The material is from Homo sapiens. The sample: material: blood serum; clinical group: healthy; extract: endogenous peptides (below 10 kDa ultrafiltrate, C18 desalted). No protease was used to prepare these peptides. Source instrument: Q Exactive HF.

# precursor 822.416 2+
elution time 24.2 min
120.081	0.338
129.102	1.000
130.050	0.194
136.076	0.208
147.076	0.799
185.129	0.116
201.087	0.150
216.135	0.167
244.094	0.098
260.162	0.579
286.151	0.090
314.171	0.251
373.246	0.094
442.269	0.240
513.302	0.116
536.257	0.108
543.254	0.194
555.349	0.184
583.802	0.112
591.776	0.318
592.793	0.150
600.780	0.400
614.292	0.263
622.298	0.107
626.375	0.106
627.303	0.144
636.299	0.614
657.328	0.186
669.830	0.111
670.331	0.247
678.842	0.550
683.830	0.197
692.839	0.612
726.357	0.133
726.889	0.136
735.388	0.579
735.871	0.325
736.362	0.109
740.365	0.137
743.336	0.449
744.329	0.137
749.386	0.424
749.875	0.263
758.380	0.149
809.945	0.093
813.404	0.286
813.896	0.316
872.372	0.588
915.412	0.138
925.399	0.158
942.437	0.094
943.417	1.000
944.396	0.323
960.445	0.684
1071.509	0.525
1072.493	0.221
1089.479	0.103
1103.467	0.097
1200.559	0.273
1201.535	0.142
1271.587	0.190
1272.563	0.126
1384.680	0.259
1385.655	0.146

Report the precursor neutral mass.
Mass (neutral) 1642.817 Da, computed as (m/z − 1.00728) × 2.

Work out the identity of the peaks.
130.050 -> y1-NH3, 147.076 -> y1, 185.129 -> int. AL, 201.087 -> int. EA, 260.162 -> y2, 286.151 -> b2, 314.171 -> int. EAL, 373.246 -> y3, 442.269 -> int. KEAL, 536.257 -> b9^2, 543.254 -> b4, 591.776 -> b10-H2O^2, 600.780 -> b10^2, 614.292 -> b5, 627.303 -> b11-H2O^2, 636.299 -> b11^2, 683.830 -> b12-H2O^2, 692.839 -> b12^2, 740.365 -> b13-H2O^2, 743.336 -> b6, 749.386 -> b13^2, 813.404 -> precursor-H2O^2, 813.896 -> precursor-NH3^2, 872.372 -> b7, 925.399 -> b8-H2O, 943.417 -> b8, 1071.509 -> b9, 1200.559 -> b10, 1271.587 -> b11, 1384.680 -> b12

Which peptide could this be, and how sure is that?
ERQEAEEAKEALLQ, probability 98%